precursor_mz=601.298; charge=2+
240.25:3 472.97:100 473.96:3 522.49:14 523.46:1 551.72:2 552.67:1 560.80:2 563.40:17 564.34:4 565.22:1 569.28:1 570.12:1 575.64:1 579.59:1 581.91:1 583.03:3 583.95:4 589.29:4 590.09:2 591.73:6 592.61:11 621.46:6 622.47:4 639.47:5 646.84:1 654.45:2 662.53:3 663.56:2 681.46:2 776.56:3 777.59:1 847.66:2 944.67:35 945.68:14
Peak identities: {"b3-H2O": 240.25, "y9++": 472.97, "b6-H2O or y10++": 522.49, "y5": 563.40, "y5 13C": 564.34, "prec-H2O++": 592.61, "b7-H2O": 621.46, "b7": 639.47, "y6": 662.53, "y6 13C": 663.56, "y7": 776.56, "y7 13C": 777.59, "y9": 944.67, "y9 13C": 945.68}
Best hit: ASVPANVPDM[+15.9949]GK (prob. 99%)
Calculated monoisotopic mass: 1200.5809 Da | Backbone bonds with an ion: 4 of 11 | Observed mass: 1200.581 Da | Order not shown by the fragments: A1-V3, P4-A5, P8-K12

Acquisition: Source organism: Selaginella moellendorffii. Sample details: run type: fraction series; material: green tissue; extract: native protein extract, size exclusion chromatography; fraction: SEC fraction 12. Protease: trypsin. Instrument: Orbitrap Fusion Lumos. Low-resolution MS/MS; allow 0.5 m/z on fragment masses.